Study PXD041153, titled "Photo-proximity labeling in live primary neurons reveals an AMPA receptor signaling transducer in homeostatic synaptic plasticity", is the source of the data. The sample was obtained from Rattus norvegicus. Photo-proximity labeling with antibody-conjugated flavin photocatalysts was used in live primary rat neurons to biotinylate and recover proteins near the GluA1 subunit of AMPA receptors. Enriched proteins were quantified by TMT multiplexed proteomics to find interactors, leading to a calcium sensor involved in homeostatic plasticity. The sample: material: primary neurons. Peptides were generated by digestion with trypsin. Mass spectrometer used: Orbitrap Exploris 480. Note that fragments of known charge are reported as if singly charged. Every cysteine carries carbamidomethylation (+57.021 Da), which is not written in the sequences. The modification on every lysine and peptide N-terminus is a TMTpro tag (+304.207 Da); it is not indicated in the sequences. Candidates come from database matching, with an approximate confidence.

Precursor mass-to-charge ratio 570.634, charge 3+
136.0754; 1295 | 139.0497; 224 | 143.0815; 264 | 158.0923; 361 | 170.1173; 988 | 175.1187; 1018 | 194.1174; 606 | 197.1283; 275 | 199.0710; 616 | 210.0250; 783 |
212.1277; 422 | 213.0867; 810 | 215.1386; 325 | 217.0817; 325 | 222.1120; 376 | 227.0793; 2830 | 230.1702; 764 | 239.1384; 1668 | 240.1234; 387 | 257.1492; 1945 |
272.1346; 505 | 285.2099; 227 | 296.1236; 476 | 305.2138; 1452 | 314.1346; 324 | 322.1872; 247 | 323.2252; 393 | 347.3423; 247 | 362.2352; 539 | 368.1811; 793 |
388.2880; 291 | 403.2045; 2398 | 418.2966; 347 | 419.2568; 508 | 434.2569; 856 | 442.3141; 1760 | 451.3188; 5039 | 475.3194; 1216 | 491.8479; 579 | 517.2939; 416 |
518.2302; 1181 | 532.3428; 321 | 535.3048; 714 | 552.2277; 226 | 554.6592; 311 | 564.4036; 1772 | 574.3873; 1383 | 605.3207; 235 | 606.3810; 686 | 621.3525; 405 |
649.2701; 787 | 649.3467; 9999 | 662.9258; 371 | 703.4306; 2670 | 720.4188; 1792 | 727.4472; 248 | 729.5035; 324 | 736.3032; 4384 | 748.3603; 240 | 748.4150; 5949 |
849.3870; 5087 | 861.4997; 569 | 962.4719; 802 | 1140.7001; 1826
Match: ETNVILSMDNNR 99%
Share of listed intensity explained: 50%
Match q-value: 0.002
Protein match: Keratin, type II cytoskeletal 1 (KRT1, P04264)
Location: 332-343
Taxon: Homo sapiens
Observed mass: 1708.880 Da
Residues the ladder does not order: none
Assigned peaks: y1 175.1187; y3 403.2045; y4 518.2302; y5 649.2701; y6 736.3032; y7 849.3870; y8 962.4719; b1 434.2569; b2 535.3048; b3 649.3467; b4 748.4150; b5 861.4997; y1-NH3 158.0923; y2-NH3 272.1346; b2-H2O 517.2939; a3 621.3525; a4 720.4188; cleaved tag 305.2138